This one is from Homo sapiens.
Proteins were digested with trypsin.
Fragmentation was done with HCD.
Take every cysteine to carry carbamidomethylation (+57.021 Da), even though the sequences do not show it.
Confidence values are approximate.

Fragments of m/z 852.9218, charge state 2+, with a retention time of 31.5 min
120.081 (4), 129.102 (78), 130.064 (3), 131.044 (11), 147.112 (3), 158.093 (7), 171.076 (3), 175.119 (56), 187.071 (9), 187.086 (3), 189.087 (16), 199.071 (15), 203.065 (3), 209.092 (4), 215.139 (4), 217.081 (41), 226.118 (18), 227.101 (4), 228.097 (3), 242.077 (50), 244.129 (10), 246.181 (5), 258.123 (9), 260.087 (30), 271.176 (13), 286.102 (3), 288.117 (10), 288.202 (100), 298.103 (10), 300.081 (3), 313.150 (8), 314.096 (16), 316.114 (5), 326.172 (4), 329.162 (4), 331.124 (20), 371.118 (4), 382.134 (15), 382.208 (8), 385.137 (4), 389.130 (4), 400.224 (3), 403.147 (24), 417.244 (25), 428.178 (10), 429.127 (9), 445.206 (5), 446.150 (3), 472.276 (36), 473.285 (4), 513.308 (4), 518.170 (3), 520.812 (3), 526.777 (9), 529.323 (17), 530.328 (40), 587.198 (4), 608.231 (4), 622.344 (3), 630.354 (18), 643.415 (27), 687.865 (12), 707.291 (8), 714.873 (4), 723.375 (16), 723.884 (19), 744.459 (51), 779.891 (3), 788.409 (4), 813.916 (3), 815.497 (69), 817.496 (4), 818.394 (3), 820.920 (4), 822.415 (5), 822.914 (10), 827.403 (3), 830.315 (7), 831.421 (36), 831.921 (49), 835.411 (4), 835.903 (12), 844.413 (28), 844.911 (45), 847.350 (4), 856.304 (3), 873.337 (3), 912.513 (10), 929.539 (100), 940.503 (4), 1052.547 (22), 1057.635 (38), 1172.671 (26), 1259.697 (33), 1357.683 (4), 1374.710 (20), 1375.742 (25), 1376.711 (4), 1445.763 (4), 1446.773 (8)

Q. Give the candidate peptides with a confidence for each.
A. [Carbamyl]-SEADSDKNATILELR 99%

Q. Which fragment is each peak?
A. 175.119 is y1 +R | 288.202 is y2 +L | 417.244 is y3 +E | 530.328 is y4 +L | 643.415 is y5 +I | 744.459 is y6 +T | 815.497 is y7 +A | 929.539 is y8 +N | 1057.635 is y9 +K | 529.323 is y9^2+ | 1172.671 is y10 +D | 1259.697 is y11 +S | 630.354 is y11^2+ | 1374.710 is y12 +D | 687.865 is y12^2+ | 1445.763 is y13 +A | 723.375 is y13^2+ | 131.044 is b1 +[Carbamyl]-S | 260.087 is b2 +E | 331.124 is b3 +A | 446.150 is b4 +D | 158.093 is y1-17 | 271.176 is y2-17 | 400.224 is y3-17 | 513.308 is y4-17 | 912.513 is y8-17 | 520.812 is y9-17^2+ | 1357.683 is y12-17 | 714.873 is y13-17^2+ | 242.077 is b2-18 | 844.413 is precursor-17^2+ | 187.071 is internal AD | 203.065 is internal DS | 215.139 is internal TI | 244.129 is internal DK | 298.103 is internal EAD-18 | 316.114 is internal EAD | 389.130 is internal ADSD | 403.147 is internal EADS | 445.206 is internal SDKN | 844.911 is precursor-17^2+ isotope

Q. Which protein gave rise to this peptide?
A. Desmoplakin (DSP, P15924), residues 1739 to 1753.

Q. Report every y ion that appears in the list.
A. y1, y2, y3, y4, y5, y6, y7, y8, y9, y10, y11, y12 and y13.